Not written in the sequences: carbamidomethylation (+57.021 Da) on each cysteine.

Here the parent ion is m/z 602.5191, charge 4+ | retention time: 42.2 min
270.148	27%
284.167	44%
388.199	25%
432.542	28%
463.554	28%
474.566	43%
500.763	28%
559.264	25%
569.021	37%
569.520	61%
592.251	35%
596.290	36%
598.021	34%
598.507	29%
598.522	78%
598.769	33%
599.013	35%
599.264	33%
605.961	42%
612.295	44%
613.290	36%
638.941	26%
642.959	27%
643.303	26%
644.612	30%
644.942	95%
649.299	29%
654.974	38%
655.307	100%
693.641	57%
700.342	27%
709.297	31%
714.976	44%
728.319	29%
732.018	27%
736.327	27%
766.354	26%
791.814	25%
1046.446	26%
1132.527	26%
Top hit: NT[Phospho]LFGTFHVAHSSSLDDVDHK
Certainty: 0.20
Also possible: NTLFGTFHVAHSSS[Phospho]LDDVDHK (confidence 0.20); NTLFGTFHVAHS[Phospho]SSLDDVDHK (confidence 0.10); NTLFGTFHVAHSS[Phospho]SLDDVDHK (confidence 0.05); something unlisted (confidence 0.45)
Marked peaks for the first candidate: 284.17: y2; 598.02: precursor-H2O^4; 613.29: y5; 728.32: y6

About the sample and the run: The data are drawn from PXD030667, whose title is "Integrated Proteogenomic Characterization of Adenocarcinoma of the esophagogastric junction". Source species: Homo sapiens. Protease for the digest: trypsin. Mass spectrometer: autoflex.